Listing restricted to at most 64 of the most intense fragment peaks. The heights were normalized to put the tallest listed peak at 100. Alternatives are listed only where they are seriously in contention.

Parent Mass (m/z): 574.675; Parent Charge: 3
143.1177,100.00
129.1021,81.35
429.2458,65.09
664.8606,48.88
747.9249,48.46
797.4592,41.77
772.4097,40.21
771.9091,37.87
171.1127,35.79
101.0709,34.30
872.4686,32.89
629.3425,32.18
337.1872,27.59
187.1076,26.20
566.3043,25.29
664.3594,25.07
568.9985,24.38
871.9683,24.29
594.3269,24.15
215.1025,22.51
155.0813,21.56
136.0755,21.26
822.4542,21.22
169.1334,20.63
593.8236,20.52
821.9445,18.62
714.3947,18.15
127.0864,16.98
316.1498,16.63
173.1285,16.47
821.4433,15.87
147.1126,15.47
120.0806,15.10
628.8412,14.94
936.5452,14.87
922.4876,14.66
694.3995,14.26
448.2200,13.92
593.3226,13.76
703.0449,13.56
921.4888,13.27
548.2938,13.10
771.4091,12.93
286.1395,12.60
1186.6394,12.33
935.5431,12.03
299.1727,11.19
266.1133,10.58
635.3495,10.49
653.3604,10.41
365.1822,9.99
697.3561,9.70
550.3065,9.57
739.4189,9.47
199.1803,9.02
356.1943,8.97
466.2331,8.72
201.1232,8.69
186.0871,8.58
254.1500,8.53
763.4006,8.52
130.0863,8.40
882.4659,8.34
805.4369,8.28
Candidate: KVSDRLAGGVGFLFKK [0.90]
Modifications: none; Elemental formula: C80H132N22O20; Calculated monoisotopic mass: 1720.9988 Da; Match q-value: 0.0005; Source protein: Dihydrolipoyl dehydrogenase (Amuc_1689, B2UM63); Protein positions: 88-103; Taxon: Akkermansia muciniphila; Measured neutral mass: 1721.003 Da; Stretches of unproven order: S3-F12, L13-K15
Fragment annotation: 129.1021 y1-H2O | 747.9249 y14++ | 797.4592 y15++ | 568.9985 precursor-NH3+++ | 594.3269 b12++ | 147.1126 y1 | 120.0806 immonium F | 935.5431 y9-NH3 | 739.4189 y14-NH3++ | 130.0863 y1-NH3

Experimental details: The sample analysed here came from Akkermansia muciniphila ATCC BAA-835. Conditions of this sample: strain: MucT (ATCC BAA-835); material: cells; medium: basal medium; treatment: vehicle control; time: 12 h. The protease here was trypsin. The mass spectrometer used was Orbitrap Exploris 480, with HCD as the fragmentation method.